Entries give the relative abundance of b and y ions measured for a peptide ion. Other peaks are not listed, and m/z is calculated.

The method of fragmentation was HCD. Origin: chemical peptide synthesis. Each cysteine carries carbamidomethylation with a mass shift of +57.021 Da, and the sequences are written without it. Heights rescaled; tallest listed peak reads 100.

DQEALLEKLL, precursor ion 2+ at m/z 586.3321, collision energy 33
132.102 / 20 <y1>, 244.093 / 69 <b2>, 245.186 / 100 <y2>, 373.135 / 22 <b3>, 373.281 / 24 <y3>, 444.173 / 21 <b4>
502.324 / 16 <y4>, 557.257 / 13 <b5>, 615.408 / 17 <y5>, 670.341 / 8 <b6>, 728.492 / 13 <y6>, 799.383 / 9 <b7>
799.529 / 12 <y7>, 927.478 / 3 <b8>, 928.571 / 17 <y8>, 1040.562 / 6 <b9>

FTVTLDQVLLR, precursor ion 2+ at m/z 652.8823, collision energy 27
175.119 / 7 <y1>, 249.123 / 32 <b2>, 288.203 / 13 <y2>, 348.192 / 3 <b3>, 401.287 / 12 <y3>, 428.766 / 3 <y7++>
449.239 / 10 <b4>, 479.290 / 5 <y8++>, 500.355 / 9 <y4>, 528.824 / 9 <y9++>, 562.324 / 2 <b5>, 628.414 / 18 <y5>
677.350 / 2 <b6>, 743.441 / 64 <y6>, 856.525 / 51 <y7>, 957.573 / 100 <y8>, 1056.641 / 51 <y9>, 1157.689 / 6 <y10>

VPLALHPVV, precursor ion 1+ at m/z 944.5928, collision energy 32
197.128 / 12 <b2>, 310.213 / 5 <b3>, 314.207 / 18 <y3>, 381.250 / 31 <b4>, 451.266 / 30 <y4>, 494.334 / 42 <b5>
564.350 / 4 <y5>, 631.393 / 100 <b6>, 635.388 / 5 <y6>, 728.445 / 9 <b7>, 748.472 / 2 <y7>, 827.514 / 9 <b8>
845.524 / 9 <y8>

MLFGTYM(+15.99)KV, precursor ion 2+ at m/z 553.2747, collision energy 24
118.086 / 2 <y1>, 245.132 / 56 <b2>, 246.181 / 5 <y2>, 392.200 / 7 <b3>, 393.217 / 3 <y3>, 431.212 / 26 <y7++>
449.222 / 1 <b4>, 487.754 / 5 <y8++>, 494.735 / 2 <b8++>, 556.280 / 5 <y4>, 657.328 / 6 <y5>, 714.349 / 35 <y6>
860.368 / 3 <b7>, 861.417 / 100 <y7>, 974.502 / 14 <y8>, 988.463 / 1 <b8>

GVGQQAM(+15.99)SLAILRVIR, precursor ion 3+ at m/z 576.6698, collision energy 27
157.097 / 25 <b2>, 175.119 / 3 <y1>, 214.119 / 5 <b3>, 328.732 / 1 <y5++>, 342.177 / 8 <b4>, 385.274 / 3 <y6++>
420.793 / 4 <y7++>, 470.236 / 5 <b5>, 477.335 / 2 <y8++>, 520.851 / 13 <y9++>, 541.273 / 2 <b6>, 594.368 / 22 <y10++>
629.887 / 70 <y11++>, 693.916 / 100 <y12++>, 757.945 / 10 <y13++>, 786.456 / 93 <y14++>

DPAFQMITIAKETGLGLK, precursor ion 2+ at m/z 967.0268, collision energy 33
147.113 / 10 <y1>, 213.087 / 30 <b2>, 260.197 / 6 <y2>, 284.124 / 100 <b3>, 317.218 / 17 <y3>, 430.302 / 5 <y4>
431.193 / 37 <b4>, 487.324 / 13 <y5>, 559.251 / 45 <b5>, 565.843 / 3 <y11++>, 588.372 / 20 <y6>, 622.385 / 1 <y12++>
687.905 / 6 <y13++>, 690.292 / 50 <b6>, 717.414 / 22 <y7>, 751.934 / 11 <y14++>, 803.376 / 22 <b7>, 825.468 / 19 <y15++>
845.509 / 25 <y8>, 860.987 / 5 <y16++>, 904.423 / 8 <b8>, 909.513 / 30 <y17++>, 916.546 / 53 <y9>, 1017.507 / 3 <b9>
1029.630 / 26 <y10>, 1088.544 / 2 <b10>, 1130.678 / 77 <y11>, 1243.762 / 43 <y12>, 1374.802 / 39 <y13>, 1502.861 / 20 <y14>
1649.929 / 4 <y15>

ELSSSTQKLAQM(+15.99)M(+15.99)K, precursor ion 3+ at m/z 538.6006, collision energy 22
243.134 / 10 <b2>, 285.125 / 1 <y4++>, 294.148 / 2 <y2>, 320.643 / 2 <y5++>, 377.185 / 2 <y6++>, 441.184 / 2 <y3>
441.233 / 5 <y7++>, 505.262 / 8 <y8++>, 555.786 / 26 <y9++>, 569.242 / 17 <y4>, 599.302 / 53 <y10++>, 640.279 / 16 <y5>
642.818 / 43 <y11++>, 686.334 / 100 <y12++>, 742.876 / 3 <y13++>, 753.363 / 3 <y6>

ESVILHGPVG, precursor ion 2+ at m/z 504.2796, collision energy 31
175.108 / 8 <y2>, 217.082 / 31 <b2>, 272.160 / 11 <y3>, 316.150 / 18 <b3>, 329.182 / 32 <y4>, 346.708 / 20 <y7++>
396.242 / 6 <y8++>, 417.229 / 5 <b8++>, 429.234 / 5 <b4>, 466.241 / 63 <y5>, 466.764 / 3 <b9++>, 542.318 / 3 <b5>
579.325 / 98 <y6>, 692.409 / 100 <y7>, 736.399 / 8 <b7>, 791.477 / 46 <y8>, 833.452 / 3 <b8>, 878.509 / 14 <y9>

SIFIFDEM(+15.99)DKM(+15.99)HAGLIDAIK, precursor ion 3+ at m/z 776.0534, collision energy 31
147.113 / 24 <y1>, 201.123 / 77 <b2>, 260.197 / 10 <y2>, 331.234 / 30 <y3>, 348.192 / 100 <b3>, 446.261 / 14 <y4>
461.276 / 12 <b4>, 469.277 / 2 <y9++>, 559.345 / 11 <y5>, 606.842 / 10 <y11++>, 664.356 / 3 <y12++>, 729.451 / 20 <y7>
737.873 / 6 <y13++>, 800.488 / 14 <y8>, 802.395 / 9 <y14++>, 852.414 / 3 <b7>, 859.908 / 20 <y15++>, 933.442 / 61 <y16++>
937.547 / 12 <y9>, 989.984 / 24 <y17++>, 998.463 / 3 <b17++>, 1063.518 / 28 <y18++>, 1084.582 / 6 <y10>, 1212.677 / 3 <y11>

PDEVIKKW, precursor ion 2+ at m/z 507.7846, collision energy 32
205.097 / 86 <y1>, 213.087 / 96 <b2>, 333.192 / 60 <y2>, 342.130 / 97 <b3>, 405.740 / 16 <b7++>, 441.198 / 100 <b4>
459.258 / 17 <y7++>, 461.287 / 37 <y3>, 554.282 / 25 <b5>, 574.371 / 33 <y4>, 673.440 / 20 <y5>, 802.482 / 32 <y6>
917.509 / 52 <y7>

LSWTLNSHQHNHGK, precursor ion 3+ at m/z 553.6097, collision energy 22
201.123 / 18 <b2>, 470.238 / 1 <b8++>, 472.726 / 2 <y8++>, 488.250 / 1 <b4>, 529.747 / 7 <y9++>, 586.289 / 17 <y10++>
636.813 / 41 <y11++>, 729.853 / 100 <y12++>, 773.369 / 63 <y13++>